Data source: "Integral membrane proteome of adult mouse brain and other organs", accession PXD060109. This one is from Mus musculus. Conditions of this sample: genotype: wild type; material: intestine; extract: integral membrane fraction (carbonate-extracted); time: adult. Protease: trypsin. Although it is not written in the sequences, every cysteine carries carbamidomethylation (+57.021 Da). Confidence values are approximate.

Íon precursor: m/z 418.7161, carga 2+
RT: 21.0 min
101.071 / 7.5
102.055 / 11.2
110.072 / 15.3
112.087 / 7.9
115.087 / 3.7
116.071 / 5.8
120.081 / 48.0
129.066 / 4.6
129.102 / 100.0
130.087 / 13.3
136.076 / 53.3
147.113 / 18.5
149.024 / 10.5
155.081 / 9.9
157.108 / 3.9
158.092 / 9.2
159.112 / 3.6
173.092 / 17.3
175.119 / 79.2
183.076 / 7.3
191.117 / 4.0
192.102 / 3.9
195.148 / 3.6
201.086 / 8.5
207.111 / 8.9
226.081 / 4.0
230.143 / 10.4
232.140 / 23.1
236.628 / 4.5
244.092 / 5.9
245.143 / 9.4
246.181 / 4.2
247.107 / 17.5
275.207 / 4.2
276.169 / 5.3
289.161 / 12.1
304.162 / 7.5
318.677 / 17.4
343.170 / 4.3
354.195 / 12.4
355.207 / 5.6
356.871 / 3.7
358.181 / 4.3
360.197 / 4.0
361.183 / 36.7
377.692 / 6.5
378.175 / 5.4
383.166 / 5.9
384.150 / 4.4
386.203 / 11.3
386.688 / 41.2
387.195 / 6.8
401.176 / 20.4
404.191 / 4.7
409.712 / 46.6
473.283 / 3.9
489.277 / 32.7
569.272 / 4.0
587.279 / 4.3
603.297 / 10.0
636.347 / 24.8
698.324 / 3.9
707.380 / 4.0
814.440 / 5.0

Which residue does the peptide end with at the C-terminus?
Arginine, symbol R.

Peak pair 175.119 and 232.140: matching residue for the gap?
Difference 57.021, in line with glycine (G) (residue mass 57.021).

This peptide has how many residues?
Peptide length = 7 residues.

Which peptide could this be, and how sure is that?
EAFKEGR (secure)

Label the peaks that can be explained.
102.055 [a1], 112.087 [imm. R-17], 120.081 [imm. F], 157.108 [y1-18], 158.092 [y1-17], 173.092 [a2], 175.119 [y1], 183.076 [b2-18], 201.086 [b2], 232.140 [y2], 236.628 [y4-17(2+)], 245.143 [y4(2+)], 276.169 [FK internal], 318.677 [y5(2+)], 343.170 [y3-18], 354.195 [y6(2+)], 361.183 [y3], 409.712 [precursor-18(2+)], 489.277 [y4], 587.279 [b5-18], 636.347 [y5], 707.380 [y6]